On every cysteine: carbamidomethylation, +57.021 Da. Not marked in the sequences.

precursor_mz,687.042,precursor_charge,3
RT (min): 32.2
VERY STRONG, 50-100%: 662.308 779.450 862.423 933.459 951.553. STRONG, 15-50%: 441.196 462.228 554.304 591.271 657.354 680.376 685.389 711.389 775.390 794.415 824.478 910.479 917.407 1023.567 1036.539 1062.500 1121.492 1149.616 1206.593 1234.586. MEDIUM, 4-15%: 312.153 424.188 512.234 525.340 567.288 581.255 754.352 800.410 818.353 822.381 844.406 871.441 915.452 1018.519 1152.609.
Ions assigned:
| m/z | ion |
|---|---|
| 554.304 | y5 |
| 779.450 | y7 +PK |
| 910.479 | y8 +M |
| 1023.567 | y9 +L |
| 1152.609 | y10 +E |
| 567.288 | b6 |
| 680.376 | b7 +I |
| 794.415 | b8 +N |
| 1036.539 | b10 +LE |
| 1149.616 | b11 +L |
| 1018.519 | b10-H2O |
What it could be:
1. HGATSIINLELMPKPPANR	0.90
Elemental formula: C90H151N27O26S | Monoisotopic mass: 2058.1044 Da | Cleavages seen: 8 of 18 | Precursor neutral mass: 2058.104 Da | Order taken from the database: H1-I6, P13-K14, P15-R19

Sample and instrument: The sample was sourced from Polytomella sp. SAG 198.80. Experimental condition: strain: SAG 198.80; material: cells; medium: HBP medium with butyrate (1 gC/L); time: exponential growth phase. Protease used: trypsin. Instrument for these spectra: Q Exactive HF.